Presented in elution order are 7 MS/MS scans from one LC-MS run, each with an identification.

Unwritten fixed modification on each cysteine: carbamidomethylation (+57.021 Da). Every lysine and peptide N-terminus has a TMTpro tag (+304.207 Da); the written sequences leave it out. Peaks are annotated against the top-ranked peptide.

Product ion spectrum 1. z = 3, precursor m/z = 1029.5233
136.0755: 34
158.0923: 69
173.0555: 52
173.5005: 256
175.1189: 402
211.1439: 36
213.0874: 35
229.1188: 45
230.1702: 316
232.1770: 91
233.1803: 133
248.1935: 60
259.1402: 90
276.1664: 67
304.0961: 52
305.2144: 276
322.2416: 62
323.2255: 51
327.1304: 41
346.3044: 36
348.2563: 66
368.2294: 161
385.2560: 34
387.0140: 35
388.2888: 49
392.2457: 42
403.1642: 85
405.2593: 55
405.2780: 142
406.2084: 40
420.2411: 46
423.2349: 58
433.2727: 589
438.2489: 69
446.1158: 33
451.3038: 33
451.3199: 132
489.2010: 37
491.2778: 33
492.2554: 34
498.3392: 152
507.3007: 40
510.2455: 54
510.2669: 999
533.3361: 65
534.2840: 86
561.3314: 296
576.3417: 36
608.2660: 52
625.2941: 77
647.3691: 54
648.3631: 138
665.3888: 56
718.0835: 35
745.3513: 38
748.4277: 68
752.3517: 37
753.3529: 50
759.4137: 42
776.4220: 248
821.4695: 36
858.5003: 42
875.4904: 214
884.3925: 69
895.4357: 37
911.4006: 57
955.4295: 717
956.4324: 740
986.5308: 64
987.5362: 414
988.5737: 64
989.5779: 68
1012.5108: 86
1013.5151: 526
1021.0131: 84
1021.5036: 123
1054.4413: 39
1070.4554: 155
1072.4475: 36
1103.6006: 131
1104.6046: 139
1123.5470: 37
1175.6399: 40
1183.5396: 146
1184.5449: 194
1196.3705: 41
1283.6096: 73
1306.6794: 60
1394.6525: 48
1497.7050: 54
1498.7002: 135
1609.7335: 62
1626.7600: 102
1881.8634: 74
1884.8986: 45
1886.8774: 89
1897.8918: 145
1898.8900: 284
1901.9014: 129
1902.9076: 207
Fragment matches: 175.1189 -> y1; 276.1664 -> y2; 423.2349 -> y3; 510.2669 -> y4; 625.2941 -> y5; 753.3529 -> y6; 884.3925 -> y7; 955.4295 -> y8; 1070.4554 -> y9; 1183.5396 -> y10; 1497.7050 -> y13; 158.0923 -> y1-NH3; 259.1402 -> y2-NH3; 406.2084 -> y3-NH3; 492.2554 -> y4-H2O; 608.2660 -> y5-NH3; 305.2144 -> intact tag; 956.4324 -> y8 iso1; 1184.5449 -> y10 iso1
Best candidate: IDSLLESDRQQSQVLDAMQDSFTR
Confidence: fairly high
PTMs: only the fixed ones
Theoretical neutral mass: 3085.5311 Da
Error: +5.5 ppm
Backbone bonds with an ion: 11 of 23

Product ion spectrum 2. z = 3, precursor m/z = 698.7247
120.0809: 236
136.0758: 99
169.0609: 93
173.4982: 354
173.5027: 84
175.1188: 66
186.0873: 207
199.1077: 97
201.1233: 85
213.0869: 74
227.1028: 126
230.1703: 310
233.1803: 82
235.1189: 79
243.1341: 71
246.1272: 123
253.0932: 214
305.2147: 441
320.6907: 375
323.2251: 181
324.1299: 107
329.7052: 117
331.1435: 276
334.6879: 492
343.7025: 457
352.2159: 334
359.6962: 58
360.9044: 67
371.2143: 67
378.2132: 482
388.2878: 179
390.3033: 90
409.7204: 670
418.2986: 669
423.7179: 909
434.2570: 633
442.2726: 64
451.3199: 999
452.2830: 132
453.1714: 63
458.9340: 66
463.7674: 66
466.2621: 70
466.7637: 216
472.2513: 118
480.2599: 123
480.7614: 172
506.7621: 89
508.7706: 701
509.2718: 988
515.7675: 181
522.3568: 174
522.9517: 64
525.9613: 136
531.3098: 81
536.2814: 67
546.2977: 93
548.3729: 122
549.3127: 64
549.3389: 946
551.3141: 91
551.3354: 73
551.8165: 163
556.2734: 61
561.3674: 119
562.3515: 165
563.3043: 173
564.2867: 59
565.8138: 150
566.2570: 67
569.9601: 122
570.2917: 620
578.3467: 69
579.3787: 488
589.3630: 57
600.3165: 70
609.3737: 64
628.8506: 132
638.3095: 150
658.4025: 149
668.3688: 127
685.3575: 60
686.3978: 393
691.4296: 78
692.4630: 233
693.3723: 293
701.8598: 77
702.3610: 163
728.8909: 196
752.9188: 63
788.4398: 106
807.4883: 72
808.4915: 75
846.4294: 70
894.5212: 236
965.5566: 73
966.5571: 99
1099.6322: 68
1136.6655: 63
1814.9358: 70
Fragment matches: 451.3199 -> y1; 579.3787 -> y2; 692.4630 -> y3; 807.4883 -> y4; 894.5212 -> y5; 965.5566 -> y6; 418.2986 -> b1; 549.3389 -> b2; 686.3978 -> b3; 343.7025 -> b3++; 846.4294 -> b4; 423.7179 -> b4++; 480.2599 -> b5++; 508.7706 -> b6++; 701.8598 -> b10++; 561.3674 -> y2-H2O; 562.3515 -> y2-NH3; 531.3098 -> y7-NH3++; 390.3033 -> a1; 658.4025 -> a3; 331.1435 -> int(CLG); 305.2147 -> intact tag
Best candidate: IMHCLGLASDIQK
Confidence: high
PTMs: only the fixed ones
Theoretical neutral mass: 2093.1622 Da
Error: -4.8 ppm
Backbone bonds with an ion: 12 of 12

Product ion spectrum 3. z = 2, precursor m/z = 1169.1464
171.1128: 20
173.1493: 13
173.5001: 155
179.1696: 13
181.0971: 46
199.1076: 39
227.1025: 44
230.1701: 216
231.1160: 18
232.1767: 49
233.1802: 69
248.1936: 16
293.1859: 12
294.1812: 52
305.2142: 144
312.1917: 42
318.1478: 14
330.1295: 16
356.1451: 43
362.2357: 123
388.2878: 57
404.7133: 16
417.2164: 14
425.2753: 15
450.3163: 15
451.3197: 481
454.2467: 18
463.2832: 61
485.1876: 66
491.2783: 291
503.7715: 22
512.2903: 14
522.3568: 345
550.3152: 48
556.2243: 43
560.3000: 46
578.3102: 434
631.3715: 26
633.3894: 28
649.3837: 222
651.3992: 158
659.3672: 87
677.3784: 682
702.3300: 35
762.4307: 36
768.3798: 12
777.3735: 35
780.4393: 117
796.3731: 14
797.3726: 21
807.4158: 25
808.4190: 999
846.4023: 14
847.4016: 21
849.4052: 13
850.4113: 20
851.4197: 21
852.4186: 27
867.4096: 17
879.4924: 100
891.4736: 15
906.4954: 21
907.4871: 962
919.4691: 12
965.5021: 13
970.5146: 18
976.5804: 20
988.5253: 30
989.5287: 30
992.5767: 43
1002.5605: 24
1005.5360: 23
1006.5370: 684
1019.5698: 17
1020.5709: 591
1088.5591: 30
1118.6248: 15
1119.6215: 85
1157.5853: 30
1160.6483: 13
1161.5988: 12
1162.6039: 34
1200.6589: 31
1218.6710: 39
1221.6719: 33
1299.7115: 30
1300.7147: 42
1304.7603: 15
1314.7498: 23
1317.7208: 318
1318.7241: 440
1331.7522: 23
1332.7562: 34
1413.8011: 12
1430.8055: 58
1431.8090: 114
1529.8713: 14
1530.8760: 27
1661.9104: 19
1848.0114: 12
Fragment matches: 451.3197 -> y1; 522.3568 -> y2; 651.3992 -> y3; 780.4393 -> y4; 1006.5370 -> y6; 1119.6215 -> y7; 1317.7208 -> y9; 659.3672 -> y9++; 1430.8055 -> y10; 1529.8713 -> y11; 988.5253 -> y15++; 362.2357 -> b1; 491.2783 -> b2; 578.3102 -> b3; 677.3784 -> b4; 808.4190 -> b5; 907.4871 -> b6; 1020.5709 -> b7; 1218.6710 -> b9; 1331.7522 -> b10; 633.3894 -> y3-H2O; 762.4307 -> y4-H2O; 891.4736 -> y5-H2O; 1299.7115 -> y9-H2O; 560.3000 -> b3-H2O; 1002.5605 -> b7-H2O; 1200.6589 -> b9-H2O; 463.2832 -> a2; 550.3152 -> a3; 649.3837 -> a4; 879.4924 -> a6; 992.5767 -> a7; 171.1128 -> int(PT-CO); 181.0971 -> int(PT-H2O); 199.1076 -> int(PT); 227.1025 -> int(PE); 231.1160 -> int(VM); 294.1812 -> int(LPT-H2O); 312.1917 -> int(LPT); 318.1478 -> int(SVM); 330.1295 -> int(EEA); 356.1451 -> int(PEE); 417.2164 -> int(SVMV); 425.2753 -> int(LPTL); 485.1876 -> int(PEEE); 556.2243 -> int(PEEEA); 305.2142 -> intact tag; 1300.7147 -> y9-H2O iso1; 1318.7241 -> y9 iso1; 1332.7562 -> b10 iso1
Best candidate: GESVMVLPTLPEEEAK
Confidence: high
PTMs: only the fixed ones
Theoretical neutral mass: 2336.2794 Da
Error: -0.5 ppm
Backbone bonds with an ion: 13 of 15

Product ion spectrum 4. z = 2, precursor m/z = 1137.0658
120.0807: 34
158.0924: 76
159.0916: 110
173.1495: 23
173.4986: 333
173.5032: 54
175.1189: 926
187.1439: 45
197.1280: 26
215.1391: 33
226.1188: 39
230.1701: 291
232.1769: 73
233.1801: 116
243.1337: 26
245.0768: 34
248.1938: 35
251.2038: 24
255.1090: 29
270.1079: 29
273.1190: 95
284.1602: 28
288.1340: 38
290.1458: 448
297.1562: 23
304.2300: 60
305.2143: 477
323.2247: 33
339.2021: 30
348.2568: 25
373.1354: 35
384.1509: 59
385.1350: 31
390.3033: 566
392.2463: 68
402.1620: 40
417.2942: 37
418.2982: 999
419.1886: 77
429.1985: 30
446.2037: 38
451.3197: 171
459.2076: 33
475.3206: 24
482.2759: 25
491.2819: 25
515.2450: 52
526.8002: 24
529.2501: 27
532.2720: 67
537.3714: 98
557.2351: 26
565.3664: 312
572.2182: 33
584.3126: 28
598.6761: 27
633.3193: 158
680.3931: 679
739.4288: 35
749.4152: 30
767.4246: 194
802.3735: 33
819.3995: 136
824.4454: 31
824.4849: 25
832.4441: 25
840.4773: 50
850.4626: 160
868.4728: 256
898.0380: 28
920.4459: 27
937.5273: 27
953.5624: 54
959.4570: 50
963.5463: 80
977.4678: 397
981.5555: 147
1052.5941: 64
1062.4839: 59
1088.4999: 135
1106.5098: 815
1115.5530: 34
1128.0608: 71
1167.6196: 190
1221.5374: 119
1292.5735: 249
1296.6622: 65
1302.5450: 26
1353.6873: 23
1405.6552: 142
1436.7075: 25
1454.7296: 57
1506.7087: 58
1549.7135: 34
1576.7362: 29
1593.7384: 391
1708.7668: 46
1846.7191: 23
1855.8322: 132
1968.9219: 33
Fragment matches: 175.1189 -> y1; 290.1458 -> y2; 419.1886 -> y3; 532.2720 -> y4; 633.3193 -> y5; 819.3995 -> y6; 920.4459 -> y7; 977.4678 -> y8; 1106.5098 -> y9; 1221.5374 -> y10; 1292.5735 -> y11; 1405.6552 -> y12; 1506.7087 -> y13; 1593.7384 -> y14; 1708.7668 -> y15; 1855.8322 -> y16; 418.2982 -> b1; 565.3664 -> b2; 680.3931 -> b3; 767.4246 -> b4; 868.4728 -> b5; 981.5555 -> b6; 1052.5941 -> b7; 1167.6196 -> b8; 1296.6622 -> b9; 1353.6873 -> b10; 1454.7296 -> b11; 158.0924 -> y1-NH3; 273.1190 -> y2-NH3; 402.1620 -> y3-NH3; 515.2450 -> y4-NH3; 802.3735 -> y6-NH3; 959.4570 -> y8-H2O; 1088.4999 -> y9-H2O; 749.4152 -> b4-H2O; 850.4626 -> b5-H2O; 963.5463 -> b6-H2O; 390.3033 -> a1; 537.3714 -> a2; 739.4288 -> a4; 840.4773 -> a5; 953.5624 -> a6; 1128.0608 -> parent-H2O++; 187.1439 -> int(TI-CO); 197.1280 -> int(TI-H2O); 215.1391 -> int(TI); 243.1337 -> int(LE); 245.0768 -> int(DE); 288.1340 -> int(TW); 373.1354 -> int(ADEG); 429.1985 -> int(IADE); 446.2037 -> int(GTWT); 459.2076 -> int(TLED); 120.0807 -> imm F; 159.0916 -> imm W; 305.2143 -> intact tag
Best candidate: LFDSTIADEGTWTLEDR
Confidence: high
PTMs: only the fixed ones
Theoretical neutral mass: 2272.1184 Da
Error: -0.6 ppm
Backbone bonds with an ion: 16 of 16

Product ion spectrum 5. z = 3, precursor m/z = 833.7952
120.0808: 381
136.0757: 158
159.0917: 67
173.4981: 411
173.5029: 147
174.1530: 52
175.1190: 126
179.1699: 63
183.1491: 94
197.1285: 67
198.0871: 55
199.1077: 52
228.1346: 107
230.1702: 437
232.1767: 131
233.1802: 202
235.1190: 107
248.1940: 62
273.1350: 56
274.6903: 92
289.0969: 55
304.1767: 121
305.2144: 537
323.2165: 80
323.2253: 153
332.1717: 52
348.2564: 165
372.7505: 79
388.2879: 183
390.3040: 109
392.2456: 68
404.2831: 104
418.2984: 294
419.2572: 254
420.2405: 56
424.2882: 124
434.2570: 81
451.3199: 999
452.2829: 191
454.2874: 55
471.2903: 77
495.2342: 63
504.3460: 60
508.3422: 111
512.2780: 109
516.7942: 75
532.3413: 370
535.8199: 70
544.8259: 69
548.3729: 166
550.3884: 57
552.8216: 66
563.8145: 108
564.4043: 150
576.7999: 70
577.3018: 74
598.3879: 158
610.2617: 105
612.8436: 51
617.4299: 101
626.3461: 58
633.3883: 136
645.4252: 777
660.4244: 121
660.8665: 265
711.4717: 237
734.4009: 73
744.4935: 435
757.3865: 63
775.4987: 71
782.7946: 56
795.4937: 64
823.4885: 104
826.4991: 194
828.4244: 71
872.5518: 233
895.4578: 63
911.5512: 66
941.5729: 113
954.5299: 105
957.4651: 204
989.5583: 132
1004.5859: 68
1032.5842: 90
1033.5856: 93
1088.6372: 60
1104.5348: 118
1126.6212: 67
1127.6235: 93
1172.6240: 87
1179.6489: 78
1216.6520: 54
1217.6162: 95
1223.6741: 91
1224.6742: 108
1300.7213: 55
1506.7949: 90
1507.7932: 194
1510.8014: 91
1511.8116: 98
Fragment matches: 451.3199 -> y1; 598.3879 -> y2; 711.4717 -> y3; 826.4991 -> y4; 989.5583 -> y5; 1126.6212 -> y6; 563.8145 -> y6++; 1223.6741 -> y7; 660.8665 -> y8++; 734.4009 -> y9++; 419.2572 -> b1; 532.3413 -> b2; 645.4252 -> b3; 744.4935 -> b4; 872.5518 -> b5; 1032.5842 -> b6; 1179.6489 -> b7; 504.3460 -> a2; 617.4299 -> a3; 1004.5859 -> a6; 332.1717 -> int(PPH); 495.2342 -> int(PPHY); 610.2617 -> int(PPHYD); 120.0808 -> imm F; 136.0757 -> imm Y; 305.2144 -> intact tag; 1033.5856 -> b6 iso1; 1127.6235 -> y6 iso1; 1224.6742 -> y7 iso1
Best candidate: NLLVQCFPPHYDIFK
Confidence: high
PTMs: only the fixed ones
Theoretical neutral mass: 2498.3641 Da
Error: -0.1 ppm
Backbone bonds with an ion: 14 of 14

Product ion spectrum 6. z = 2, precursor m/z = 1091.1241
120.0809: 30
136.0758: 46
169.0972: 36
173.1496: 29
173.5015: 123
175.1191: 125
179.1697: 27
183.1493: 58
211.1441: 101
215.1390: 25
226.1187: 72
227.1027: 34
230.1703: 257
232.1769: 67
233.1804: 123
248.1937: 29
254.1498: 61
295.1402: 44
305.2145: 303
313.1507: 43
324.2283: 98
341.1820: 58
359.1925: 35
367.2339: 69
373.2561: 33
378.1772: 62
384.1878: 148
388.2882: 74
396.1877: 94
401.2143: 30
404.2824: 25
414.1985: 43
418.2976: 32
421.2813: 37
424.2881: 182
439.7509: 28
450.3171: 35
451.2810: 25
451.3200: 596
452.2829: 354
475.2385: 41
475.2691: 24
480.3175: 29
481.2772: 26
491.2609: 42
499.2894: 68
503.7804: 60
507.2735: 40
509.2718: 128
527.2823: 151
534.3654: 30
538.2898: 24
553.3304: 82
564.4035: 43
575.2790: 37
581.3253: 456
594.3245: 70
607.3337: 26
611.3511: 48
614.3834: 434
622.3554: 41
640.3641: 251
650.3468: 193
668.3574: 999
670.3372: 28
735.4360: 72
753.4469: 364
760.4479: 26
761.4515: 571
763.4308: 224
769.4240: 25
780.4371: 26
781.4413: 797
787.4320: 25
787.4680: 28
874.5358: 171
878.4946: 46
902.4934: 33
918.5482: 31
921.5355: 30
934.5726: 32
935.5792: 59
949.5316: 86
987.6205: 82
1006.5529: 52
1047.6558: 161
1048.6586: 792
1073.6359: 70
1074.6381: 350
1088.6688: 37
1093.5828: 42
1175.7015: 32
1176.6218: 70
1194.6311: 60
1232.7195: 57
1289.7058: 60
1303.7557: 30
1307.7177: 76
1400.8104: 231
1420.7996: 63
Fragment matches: 451.3200 -> y1; 614.3834 -> y2; 761.4515 -> y3; 874.5358 -> y4; 987.6205 -> y5; 1088.6688 -> y6; 1175.7015 -> y7; 1232.7195 -> y8; 1303.7557 -> y9; 1400.8104 -> y10; 452.2829 -> b1; 581.3253 -> b2; 668.3574 -> b3; 781.4413 -> b4; 878.4946 -> b5; 949.5316 -> b6; 1006.5529 -> b7; 1093.5828 -> b8; 1194.6311 -> b9; 1307.7177 -> b10; 1420.7996 -> b11; 650.3468 -> b3-H2O; 763.4308 -> b4-H2O; 1176.6218 -> b9-H2O; 1289.7058 -> b10-H2O; 424.2881 -> a1; 553.3304 -> a2; 640.3641 -> a3; 753.4469 -> a4; 921.5355 -> a6; 169.0972 -> int(PA); 183.1493 -> int(LP-CO); 211.1441 -> int(LP); 215.1390 -> int(TL); 226.1187 -> int(PAG); 313.1507 -> int(PAGS); 359.1925 -> int(GSTL); 414.1985 -> int(PAGST); 527.2823 -> int(PAGSTL); 120.0809 -> imm F; 136.0758 -> imm Y; 305.2145 -> intact tag
Best candidate: FESLPAGSTLIFYK
Confidence: high
PTMs: only the fixed ones
Theoretical neutral mass: 2180.2378 Da
Error: -1.9 ppm
Backbone bonds with an ion: 13 of 13

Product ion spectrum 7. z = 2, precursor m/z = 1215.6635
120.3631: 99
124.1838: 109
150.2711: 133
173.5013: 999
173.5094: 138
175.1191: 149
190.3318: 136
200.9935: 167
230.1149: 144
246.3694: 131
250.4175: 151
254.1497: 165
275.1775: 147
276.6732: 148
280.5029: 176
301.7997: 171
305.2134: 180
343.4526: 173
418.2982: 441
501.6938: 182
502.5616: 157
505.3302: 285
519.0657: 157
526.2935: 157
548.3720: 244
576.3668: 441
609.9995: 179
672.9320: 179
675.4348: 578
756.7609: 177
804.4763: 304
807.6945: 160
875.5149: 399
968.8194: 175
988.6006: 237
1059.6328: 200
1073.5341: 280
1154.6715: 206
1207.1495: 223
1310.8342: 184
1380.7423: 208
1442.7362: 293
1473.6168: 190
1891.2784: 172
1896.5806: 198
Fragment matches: 175.1191 -> y1; 1073.5341 -> y11; 1442.7362 -> y15; 418.2982 -> b1; 505.3302 -> b2; 576.3668 -> b3; 675.4348 -> b4; 804.4763 -> b5; 875.5149 -> b6; 988.6006 -> b7; 1059.6328 -> b8; 548.3720 -> a3; 1207.1495 -> parent-NH3++; 305.2134 -> intact tag
Best candidate: LSAVEAIANAISVVSSNGPGNR
Confidence: fairly high
PTMs: only the fixed ones
Theoretical neutral mass: 2429.3199 Da
Error: -3.1 ppm
Backbone bonds with an ion: 10 of 21

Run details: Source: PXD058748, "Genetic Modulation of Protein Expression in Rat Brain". Sample origin: Rattus norvegicus. Sample details: material: whole brain. The protease here was trypsin. The fragmentation method was HCD, and the measurements were made on Orbitrap Fusion.